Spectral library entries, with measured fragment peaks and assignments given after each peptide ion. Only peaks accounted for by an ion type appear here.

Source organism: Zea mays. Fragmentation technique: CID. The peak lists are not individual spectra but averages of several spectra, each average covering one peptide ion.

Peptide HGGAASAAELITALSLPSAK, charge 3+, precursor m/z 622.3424
312.141 6 b8 2+
376.665 5 b9 2+
394.176 4 b5
402.228 42 y4
433.204 9 b10 2+
463.199 6 b6-H2O
481.209 7 b6
489.746 4 b11 2+
515.309 15 y5
524.249 4 a7
531.263 12 b12-H2O 2+
534.232 8 b7-H2O
540.268 11 b12 2+
552.244 25 b7
566.781 7 b13-H2O 2+
602.342 28 y6
605.266 3 b8-H2O
715.423 39 y7
724.328 8 a9
734.308 4 b9-H2O
752.321 100 b9
786.461 35 y8
837.411 10 a10
847.392 4 b10-H2O
865.403 58 b10
869.495 3 y9-H2O
887.506 59 y9
978.483 8 b11
1000.589 19 y10
1061.520 4 b12-H2O
Conf.: 99%

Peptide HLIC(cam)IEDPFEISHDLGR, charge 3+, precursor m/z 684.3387
223.151 20 a2
251.146 32 b2
345.220 21 y3
346.215 20 b3-H2O
364.227 26 b3
374.167 21 internal-PFE
460.241 31 y4
489.732 18 b8 2+
524.258 27 b4
585.789 64 y10 2+
597.301 34 y5
627.792 15 b10 2+
637.341 39 b5
678.328 25 precursor-H2O 3+
766.380 22 b6
797.416 56 y7
844.380 26 y14 2+
881.407 100 b7
900.921 45 y15 2+
926.455 41 y8
1073.524 15 y9
1125.535 18 b9
1170.579 25 y10
1254.569 14 b10
Conf.: 99%